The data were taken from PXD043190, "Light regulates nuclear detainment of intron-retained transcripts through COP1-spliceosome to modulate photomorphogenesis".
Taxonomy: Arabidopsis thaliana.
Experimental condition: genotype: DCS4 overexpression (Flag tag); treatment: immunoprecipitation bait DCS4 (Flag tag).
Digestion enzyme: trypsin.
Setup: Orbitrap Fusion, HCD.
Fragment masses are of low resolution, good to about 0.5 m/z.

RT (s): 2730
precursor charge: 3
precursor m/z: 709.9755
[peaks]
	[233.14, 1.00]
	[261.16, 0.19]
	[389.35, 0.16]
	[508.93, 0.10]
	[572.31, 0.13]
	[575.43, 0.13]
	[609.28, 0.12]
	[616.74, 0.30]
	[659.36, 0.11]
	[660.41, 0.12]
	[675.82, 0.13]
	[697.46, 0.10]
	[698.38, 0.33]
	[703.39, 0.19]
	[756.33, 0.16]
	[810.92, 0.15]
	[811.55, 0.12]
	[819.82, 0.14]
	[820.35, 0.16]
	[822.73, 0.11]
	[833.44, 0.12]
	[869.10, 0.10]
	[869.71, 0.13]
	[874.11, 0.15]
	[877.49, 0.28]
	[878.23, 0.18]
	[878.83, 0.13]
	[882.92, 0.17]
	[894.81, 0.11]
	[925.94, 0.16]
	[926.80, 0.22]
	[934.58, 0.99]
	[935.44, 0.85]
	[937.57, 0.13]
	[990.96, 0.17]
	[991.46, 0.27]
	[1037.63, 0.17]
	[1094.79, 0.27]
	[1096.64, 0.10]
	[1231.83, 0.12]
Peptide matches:
#1 FLNDEDYHGGFEEGEIEK | 99%
PTMs: none
Elemental formula: C94H130N22O35
Calculated mass: 2126.9069 Da
Mass error: -1.0 ppm
Observed mass: 2126.905 Da
Peak labels: {"233.14": "a(2)", "934.58": "y(16)^2", "616.74": "y(11)^2", "877.49": "y(15)^2", "261.16": "b(2)", "1037.63": "y(9)", "990.96": "y(17)^2", "820.35": "y(14)^2", "389.35": "y(3)", "810.92": "y(14)-H2O^2", "575.43": "y(5)", "833.44": "y(7)"}